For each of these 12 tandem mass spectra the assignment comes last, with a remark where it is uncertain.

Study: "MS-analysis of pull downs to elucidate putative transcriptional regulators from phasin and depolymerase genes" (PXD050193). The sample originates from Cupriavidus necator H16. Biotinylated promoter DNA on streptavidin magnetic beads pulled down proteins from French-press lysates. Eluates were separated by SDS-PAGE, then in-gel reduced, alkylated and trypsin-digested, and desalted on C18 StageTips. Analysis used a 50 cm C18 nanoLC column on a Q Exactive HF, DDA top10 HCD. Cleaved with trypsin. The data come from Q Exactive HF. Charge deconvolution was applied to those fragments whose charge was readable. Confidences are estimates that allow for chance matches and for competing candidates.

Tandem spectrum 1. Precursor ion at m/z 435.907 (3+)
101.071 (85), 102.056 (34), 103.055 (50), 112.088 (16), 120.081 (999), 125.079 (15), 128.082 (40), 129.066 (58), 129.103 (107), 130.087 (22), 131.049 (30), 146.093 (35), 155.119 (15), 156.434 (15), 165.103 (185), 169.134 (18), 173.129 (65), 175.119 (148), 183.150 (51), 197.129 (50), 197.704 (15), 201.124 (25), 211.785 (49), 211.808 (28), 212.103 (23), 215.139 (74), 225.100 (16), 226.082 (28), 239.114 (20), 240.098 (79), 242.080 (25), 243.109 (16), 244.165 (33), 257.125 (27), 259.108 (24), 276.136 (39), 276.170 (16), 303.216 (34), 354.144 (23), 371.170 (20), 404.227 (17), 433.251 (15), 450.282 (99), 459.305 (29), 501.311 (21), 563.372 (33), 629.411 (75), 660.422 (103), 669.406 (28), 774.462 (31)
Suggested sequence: FQQQNPLFKR [99%]
Modifications: none
Formula: C60H92N18O15
Calculated monoisotopic mass: 1304.6990 Da
Share of listed intensity explained: 56%
Bond coverage: 7 of 9
Source protein: Small ribosomal subunit protein bS18 (rpsR, Q0K9E7)
Residues whose order the peaks leave open: F1-Q2
Fragment assignments: {"imm. F": 120.081, "y1": 175.119, "y5": 660.422, "y3": 450.282, "imm. Q": 101.071, "b2": 276.136, "y2": 303.216, "y4": 563.372, "y6": 774.462, "QQ internal": 257.125, "b2-NH3": 259.108, "NP internal": 212.103, "QQN internal": 371.170, "QN internal": 243.109, "imm. R-NH3": 112.088, "FK internal": 276.170, "y3-NH3": 433.251}

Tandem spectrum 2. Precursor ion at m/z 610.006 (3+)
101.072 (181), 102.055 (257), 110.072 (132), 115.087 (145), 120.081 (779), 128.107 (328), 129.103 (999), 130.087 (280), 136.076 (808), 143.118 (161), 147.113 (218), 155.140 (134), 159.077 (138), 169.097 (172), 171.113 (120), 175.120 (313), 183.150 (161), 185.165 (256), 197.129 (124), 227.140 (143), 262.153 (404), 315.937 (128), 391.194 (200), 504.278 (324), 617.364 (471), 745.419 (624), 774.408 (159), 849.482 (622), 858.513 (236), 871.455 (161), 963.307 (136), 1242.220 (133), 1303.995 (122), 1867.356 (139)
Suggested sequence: RKGNTGENLLQLLESR [90%]
Modifications: none
Formula: C76H134N26O26
Calculated monoisotopic mass: 1826.9963 Da
Share of listed intensity explained: 31%
Bond coverage: 7 of 15
Source protein: Small ribosomal subunit protein uS4 (rpsD, Q0K644)
Residues whose order the peaks leave open: R1-L9
Fragment assignments: {"y6": 745.419, "y5": 617.364, "y2": 262.153, "y4": 504.278, "y1": 175.120, "imm. E": 102.055, "y7": 858.513, "y3": 391.194, "imm. Q": 101.072}

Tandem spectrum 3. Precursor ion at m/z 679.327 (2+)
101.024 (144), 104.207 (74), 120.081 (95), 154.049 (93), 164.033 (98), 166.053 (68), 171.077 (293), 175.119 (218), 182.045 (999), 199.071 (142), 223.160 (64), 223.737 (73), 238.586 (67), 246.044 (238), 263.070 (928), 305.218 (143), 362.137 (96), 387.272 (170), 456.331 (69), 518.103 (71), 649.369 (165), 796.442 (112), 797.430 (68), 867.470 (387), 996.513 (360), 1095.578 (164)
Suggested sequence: DM[+15.9949]VEAFFDVIR [99%]
Modifications: oxidation on M2
Formula: C61H92N14O19S
Calculated monoisotopic mass: 1356.6384 Da
Share of listed intensity explained: 53%
Bond coverage: 7 of 10
Source protein: Integration host factor subunit alpha (ihfA, A0AAE6DFQ9)
Residues whose order the peaks leave open: D1-M2, F7-D8, V9-I10
Fragment assignments: {"b2": 263.070, "y7": 867.470, "y8": 996.513, "y1": 175.119, "y3": 387.272, "y5": 649.369, "y9": 1095.578, "b2-CH4SO": 199.071, "y6": 796.442, "b3": 362.137, "imm. F": 120.081}

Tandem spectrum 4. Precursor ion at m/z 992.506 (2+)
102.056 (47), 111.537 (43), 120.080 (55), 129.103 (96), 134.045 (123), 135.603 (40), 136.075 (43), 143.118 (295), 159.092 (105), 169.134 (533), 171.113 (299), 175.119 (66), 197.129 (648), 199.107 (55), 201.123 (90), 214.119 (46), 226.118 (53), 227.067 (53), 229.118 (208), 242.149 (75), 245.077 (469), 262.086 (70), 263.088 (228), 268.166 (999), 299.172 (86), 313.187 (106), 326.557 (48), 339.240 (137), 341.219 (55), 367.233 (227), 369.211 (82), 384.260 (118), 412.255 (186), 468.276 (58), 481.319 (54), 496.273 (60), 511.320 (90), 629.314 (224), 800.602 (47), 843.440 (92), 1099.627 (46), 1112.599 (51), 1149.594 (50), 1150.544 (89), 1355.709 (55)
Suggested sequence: AALGVVAM[+15.9949]NPTAAATPVAVED [90%]
Modifications: oxidation on M8
Formula: C85H142N22O30S
Calculated monoisotopic mass: 1982.9983 Da
Share of listed intensity explained: 49%
Bond coverage: 7 of 20
Source protein: Protein RecA (recA, Q0KE78)
Residues whose order the peaks leave open: A1-G4, A7-N9, P10-T15, P16-V19
Fragment assignments: {"PVA internal": 268.166, "y2-H2O": 245.077, "y2": 263.088, "PVAV internal": 367.233, "y6": 629.314, "b5": 412.255, "y1": 134.045, "a5": 384.260, "b4": 313.187, "b9": 843.440, "b6": 511.320, "ATPV internal": 369.211, "ALG internal": 242.149, "PVAVE internal": 496.273, "ALGV internal": 341.219, "b15": 1355.709, "imm. E": 102.056, "AAA internal": 214.119}

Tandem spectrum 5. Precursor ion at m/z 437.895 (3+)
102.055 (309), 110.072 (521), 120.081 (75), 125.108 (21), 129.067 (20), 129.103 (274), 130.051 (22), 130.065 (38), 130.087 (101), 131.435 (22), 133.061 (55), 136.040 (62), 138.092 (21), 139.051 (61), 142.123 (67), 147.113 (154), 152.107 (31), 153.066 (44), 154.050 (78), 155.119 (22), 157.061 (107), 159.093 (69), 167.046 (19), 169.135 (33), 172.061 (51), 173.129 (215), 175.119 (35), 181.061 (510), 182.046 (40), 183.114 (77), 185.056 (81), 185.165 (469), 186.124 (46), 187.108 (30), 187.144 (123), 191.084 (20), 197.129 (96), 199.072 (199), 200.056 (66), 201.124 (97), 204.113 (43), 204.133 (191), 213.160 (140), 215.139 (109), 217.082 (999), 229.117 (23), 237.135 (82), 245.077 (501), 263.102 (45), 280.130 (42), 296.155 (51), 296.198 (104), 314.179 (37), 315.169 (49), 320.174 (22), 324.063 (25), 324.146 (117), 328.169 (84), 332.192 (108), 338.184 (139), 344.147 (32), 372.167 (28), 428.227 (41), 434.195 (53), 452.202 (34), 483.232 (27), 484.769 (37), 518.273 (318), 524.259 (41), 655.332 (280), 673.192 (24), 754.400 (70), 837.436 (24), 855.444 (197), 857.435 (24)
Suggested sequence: DEVLTVHWQGK [99%]
Modifications: none
Formula: C59H90N16O18
Calculated monoisotopic mass: 1310.6619 Da
Share of listed intensity explained: 73%
Bond coverage: 9 of 10
Source protein: Hypothetical membrane associated protein (H16_A2637, Q0K8F2)
Residues whose order the peaks leave open: D1-E2
Fragment assignments: {"a2": 217.082, "imm. H": 110.072, "b2": 245.077, "VL-CO internal": 185.165, "y4": 518.273, "imm. E": 102.055, "y5": 655.332, "y1-H2O": 129.103, "TV-CO internal": 173.129, "y7": 855.444, "y2": 204.133, "y1": 147.113, "VL internal": 213.160, "TVH internal": 338.184, "LT-CO internal": 187.144, "HW internal": 324.146, "LT internal": 215.139, "y3": 332.192, "y1-NH3": 130.087, "TV internal": 201.124, "LT-H2O internal": 197.129, "y5^2": 328.169, "VH internal": 237.135, "TV-H2O internal": 183.114, "y6": 754.400, "imm. W": 159.093, "y3-NH3": 315.169, "y2-H2O": 186.124, "y7^2": 428.227, "TVHW internal": 524.259, "y8^2": 484.769, "HWQ internal": 452.202, "b3": 344.147, "y2-NH3": 187.108, "WQG internal": 372.167, "y7-H2O": 837.436, "EV internal": 229.117, "TVH-H2O internal": 320.174}

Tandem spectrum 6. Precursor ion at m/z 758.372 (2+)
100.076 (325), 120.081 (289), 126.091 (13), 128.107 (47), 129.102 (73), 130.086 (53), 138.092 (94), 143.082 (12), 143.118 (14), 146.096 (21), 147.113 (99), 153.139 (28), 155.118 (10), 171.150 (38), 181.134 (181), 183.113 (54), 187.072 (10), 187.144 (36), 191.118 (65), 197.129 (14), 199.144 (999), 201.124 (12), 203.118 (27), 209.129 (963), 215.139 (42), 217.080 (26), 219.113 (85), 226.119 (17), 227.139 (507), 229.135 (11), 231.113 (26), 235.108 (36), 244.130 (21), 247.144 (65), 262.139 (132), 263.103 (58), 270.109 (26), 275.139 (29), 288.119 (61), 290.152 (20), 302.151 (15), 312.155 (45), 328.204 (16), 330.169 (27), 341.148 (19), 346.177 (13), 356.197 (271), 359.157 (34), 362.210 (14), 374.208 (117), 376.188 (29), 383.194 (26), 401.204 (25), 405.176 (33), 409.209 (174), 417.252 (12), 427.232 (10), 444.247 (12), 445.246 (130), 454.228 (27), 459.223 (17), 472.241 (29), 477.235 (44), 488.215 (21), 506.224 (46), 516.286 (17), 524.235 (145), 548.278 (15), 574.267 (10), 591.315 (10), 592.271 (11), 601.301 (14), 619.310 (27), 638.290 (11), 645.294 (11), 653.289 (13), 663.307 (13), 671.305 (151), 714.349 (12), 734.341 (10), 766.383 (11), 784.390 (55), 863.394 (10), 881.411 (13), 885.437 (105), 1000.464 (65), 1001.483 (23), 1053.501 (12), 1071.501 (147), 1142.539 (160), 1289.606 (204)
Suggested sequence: [-17.0265]-QALMPFERDAAQR [50%]
Fragment assignments: {"imm. F": 120.081, "y3-H2O": 356.197, "b12^2": 671.305, "y9-H2O": 1071.501, "y4": 445.246, "y3": 374.208, "y4-H2O": 427.232}

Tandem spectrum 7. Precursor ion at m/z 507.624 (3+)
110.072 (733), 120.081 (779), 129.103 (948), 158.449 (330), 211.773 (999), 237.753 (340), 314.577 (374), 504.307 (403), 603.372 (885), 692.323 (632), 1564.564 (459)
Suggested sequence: HRPLVIITSNNEK [90%]
Modifications: none
Formula: C66H113N21O20
Calculated monoisotopic mass: 1519.8471 Da
Share of listed intensity explained: 52%
Bond coverage: 3 of 12
Source protein: MoxR family ATPase (H16_A1118, Q0KCL2)
Residues whose order the peaks leave open: H1-L4, T8-K13
Fragment assignments: {"y1-H2O": 129.103, "b5": 603.372, "imm. H": 110.072, "y6": 692.323, "b4": 504.307}

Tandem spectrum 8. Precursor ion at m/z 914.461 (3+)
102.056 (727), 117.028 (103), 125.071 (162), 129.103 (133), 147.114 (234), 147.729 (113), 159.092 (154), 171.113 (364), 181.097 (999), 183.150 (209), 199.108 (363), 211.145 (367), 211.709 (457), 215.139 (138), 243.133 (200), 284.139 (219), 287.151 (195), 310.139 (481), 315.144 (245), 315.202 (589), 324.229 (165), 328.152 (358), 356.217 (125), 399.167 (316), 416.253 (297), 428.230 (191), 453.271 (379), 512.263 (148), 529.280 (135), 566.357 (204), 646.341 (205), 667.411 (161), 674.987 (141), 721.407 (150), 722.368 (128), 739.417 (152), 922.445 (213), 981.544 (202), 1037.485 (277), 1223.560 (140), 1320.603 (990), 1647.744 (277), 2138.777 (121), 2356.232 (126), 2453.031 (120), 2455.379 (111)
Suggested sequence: QWITPLLEIPTEPWDFETETPAK [99%]
Modifications: none
Formula: C129H189N27O39
Calculated monoisotopic mass: 2740.3636 Da
Share of listed intensity explained: 61%
Bond coverage: 14 of 22
Source protein: Beta protein (H16_A0011, Q0KFQ8)
Residues whose order the peaks leave open: Q1-W2, P5-L6, L7-E8, P10-E12, F16-E17, T18-E19, P21-A22
Fragment assignments: {"y11": 1320.603, "imm. E": 102.056, "y3": 315.202, "PTE-H2O internal": 310.139, "PLLE internal": 453.271, "PTE internal": 328.152, "PWD internal": 399.167, "y4": 416.253, "y9": 1037.485, "y14": 1647.744, "b2": 315.144, "y1": 147.114, "y8": 922.445, "y6": 646.341, "PLLEI internal": 566.357, "b8": 981.544, "a2": 287.151, "b3": 428.230, "PLL internal": 324.229, "imm. W": 159.092, "b6": 739.417, "b6-H2O": 721.407, "y10": 1223.560, "b4": 529.280, "y1-H2O": 129.103, "LLE internal": 356.217}

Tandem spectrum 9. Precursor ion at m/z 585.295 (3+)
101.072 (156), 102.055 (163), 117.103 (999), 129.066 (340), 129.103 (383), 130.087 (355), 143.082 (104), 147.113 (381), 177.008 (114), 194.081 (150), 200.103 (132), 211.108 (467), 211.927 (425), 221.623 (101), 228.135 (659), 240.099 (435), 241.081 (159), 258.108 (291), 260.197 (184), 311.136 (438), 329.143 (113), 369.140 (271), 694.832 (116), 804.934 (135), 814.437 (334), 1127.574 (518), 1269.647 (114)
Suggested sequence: VQEQAAPTDGPRDELK [90%]
Modifications: none
Formula: C73H120N22O28
Calculated monoisotopic mass: 1752.8642 Da
Share of listed intensity explained: 46%
Bond coverage: 6 of 15
Source protein: Pilus assembly protein FimV (fimV, Q0K8H2)
Residues whose order the peaks leave open: V1-Q2, E3-Q4, P7-D9, G10-E14
Fragment assignments: {"b2": 228.135, "y10": 1127.574, "b2-NH3": 211.108, "y1-H2O": 129.103, "y1": 147.113, "y1-NH3": 130.087, "y7": 814.437, "y2": 260.197, "imm. E": 102.055, "imm. Q": 101.072, "y12": 1269.647}

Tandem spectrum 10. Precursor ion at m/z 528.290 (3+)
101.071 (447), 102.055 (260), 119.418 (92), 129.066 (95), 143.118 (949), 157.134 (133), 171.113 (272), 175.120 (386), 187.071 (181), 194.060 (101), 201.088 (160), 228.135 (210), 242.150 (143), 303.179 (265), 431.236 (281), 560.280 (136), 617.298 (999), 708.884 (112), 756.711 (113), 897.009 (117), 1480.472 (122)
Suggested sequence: GLGLQIAEALGEQGAR [90%]
Modifications: none
Formula: C67H115N21O23
Calculated monoisotopic mass: 1581.8475 Da
Share of listed intensity explained: 86%
Bond coverage: 7 of 15
Source protein: SDR family oxidoreductase (H16_A1531, Q0KBF8)
Residues whose order the peaks leave open: G1-L2, L4-L10, G14-A15
Fragment assignments: {"y6": 617.298, "a2": 143.118, "imm. Q": 101.071, "y1": 175.120, "y4": 431.236, "b2": 171.113, "y3": 303.179, "imm. E": 102.055, "b3": 228.135, "GE internal": 187.071, "AE internal": 201.088, "LQ internal": 242.150, "y5": 560.280, "GA internal": 129.066}

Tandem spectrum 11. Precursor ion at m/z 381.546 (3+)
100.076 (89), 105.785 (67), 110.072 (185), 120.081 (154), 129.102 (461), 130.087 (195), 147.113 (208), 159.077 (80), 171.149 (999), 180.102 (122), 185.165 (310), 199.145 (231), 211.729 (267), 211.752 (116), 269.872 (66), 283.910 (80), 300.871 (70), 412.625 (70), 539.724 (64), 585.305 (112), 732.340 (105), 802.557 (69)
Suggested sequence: VVVLM[+15.9949]EHTAK [90%]
Modifications: oxidation on M5
Formula: C50H87N13O15S
Calculated monoisotopic mass: 1141.6165 Da
Share of listed intensity explained: 61%
Bond coverage: 4 of 9
Source protein: CoA transferase subunit B (H16_A1332, Q0KBZ9)
Residues whose order the peaks leave open: V3-L4, E6-A9
Fragment assignments: {"a2": 171.149, "y1-H2O": 129.102, "b2": 199.145, "y1": 147.113, "y1-NH3": 130.087, "imm. H": 110.072, "y5": 585.305, "y6": 732.340}

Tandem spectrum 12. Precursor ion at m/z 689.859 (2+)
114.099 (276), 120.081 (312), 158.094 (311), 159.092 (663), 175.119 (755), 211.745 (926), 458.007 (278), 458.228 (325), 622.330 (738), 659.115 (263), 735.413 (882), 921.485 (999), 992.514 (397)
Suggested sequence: LGDTAWLSVFNR [90%]
Modifications: none
Formula: C63H95N17O18
Calculated monoisotopic mass: 1377.7041 Da
Share of listed intensity explained: 76%
Bond coverage: 5 of 11
Source protein: ABC transporter ATP-binding protein (H16_A2502, Q0K8T1)
Residues whose order the peaks leave open: L1-T4, S8-N11
Fragment assignments: {"y7": 921.485, "y6": 735.413, "y1": 175.119, "y5": 622.330, "imm. W": 159.092, "y8": 992.514, "b5": 458.228, "imm. F": 120.081, "y1-NH3": 158.094}